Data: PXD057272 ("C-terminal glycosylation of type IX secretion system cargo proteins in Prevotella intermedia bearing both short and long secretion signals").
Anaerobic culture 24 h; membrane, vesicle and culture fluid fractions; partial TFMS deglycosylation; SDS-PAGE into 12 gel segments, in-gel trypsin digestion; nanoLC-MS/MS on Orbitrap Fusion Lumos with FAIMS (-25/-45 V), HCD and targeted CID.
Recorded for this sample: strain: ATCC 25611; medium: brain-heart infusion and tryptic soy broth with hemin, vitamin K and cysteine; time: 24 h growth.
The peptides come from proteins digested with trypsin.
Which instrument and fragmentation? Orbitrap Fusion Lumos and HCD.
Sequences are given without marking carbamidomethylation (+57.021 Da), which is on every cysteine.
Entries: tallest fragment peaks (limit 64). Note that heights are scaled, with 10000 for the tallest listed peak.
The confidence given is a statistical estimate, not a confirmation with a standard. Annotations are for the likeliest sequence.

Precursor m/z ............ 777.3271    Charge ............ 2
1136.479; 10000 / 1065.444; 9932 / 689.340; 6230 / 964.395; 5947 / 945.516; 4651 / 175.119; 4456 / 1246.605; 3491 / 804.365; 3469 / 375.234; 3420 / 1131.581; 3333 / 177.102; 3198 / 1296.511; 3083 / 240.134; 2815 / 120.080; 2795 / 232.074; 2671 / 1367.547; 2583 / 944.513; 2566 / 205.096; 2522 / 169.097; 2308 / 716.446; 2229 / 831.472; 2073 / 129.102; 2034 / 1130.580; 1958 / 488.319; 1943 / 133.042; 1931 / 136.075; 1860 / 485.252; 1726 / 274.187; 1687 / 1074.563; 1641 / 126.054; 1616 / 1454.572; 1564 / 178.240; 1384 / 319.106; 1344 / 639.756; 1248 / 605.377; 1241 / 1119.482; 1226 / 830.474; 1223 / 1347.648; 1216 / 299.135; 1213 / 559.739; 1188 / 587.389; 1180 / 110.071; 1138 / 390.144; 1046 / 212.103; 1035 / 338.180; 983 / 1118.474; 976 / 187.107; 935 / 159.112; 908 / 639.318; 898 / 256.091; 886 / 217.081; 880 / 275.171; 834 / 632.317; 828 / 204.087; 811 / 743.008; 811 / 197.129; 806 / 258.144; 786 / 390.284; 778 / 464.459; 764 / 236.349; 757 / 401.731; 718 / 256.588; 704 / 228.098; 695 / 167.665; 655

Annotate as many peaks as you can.
175.119 y1+; 338.180 y2+; 485.252 y3+; 632.317 y4+; 689.340 y5+; 804.365 y6+; 964.395 y7+; 1065.444 y8+; 1136.479 y9+; 1296.511 y10+; 1367.547 y11+; 1454.572 y12+; 187.107 b2+; 258.144 b3+; 1118.474 y9-H2O+; 559.739 y9-H2O++; 639.756 y10-H2O++; 169.097 b2-H2O+; 240.134 b3-H2O+; 159.112 a2+; 177.102 int(GF-CO); 205.096 int(GF); 232.074 int(AC); 319.106 int(SAC); 390.144 int(SACA); 120.080 imm F; 133.042 imm C(cam); 136.075 imm Y; 1119.482 y9-H2O+ 13C

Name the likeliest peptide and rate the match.
1. VSACATCDGFFYR - secure

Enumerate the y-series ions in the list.
y1, y2, y3, y4, y5, y6, y7, y8, y9, y10, y11 and y12.

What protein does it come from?
Thioredoxin reductase (trxB, A0A0T7AQ09), residues 131 to 143; the same sequence is also encoded elsewhere (other genes: 1).

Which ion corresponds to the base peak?
The peak at m/z 1136.479 is y9+: the last 9 residues (ATCDGFFYR), charge 1+.

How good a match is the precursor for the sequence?
Calculation gives m/z 777.3292, hence an error of -2.7 ppm.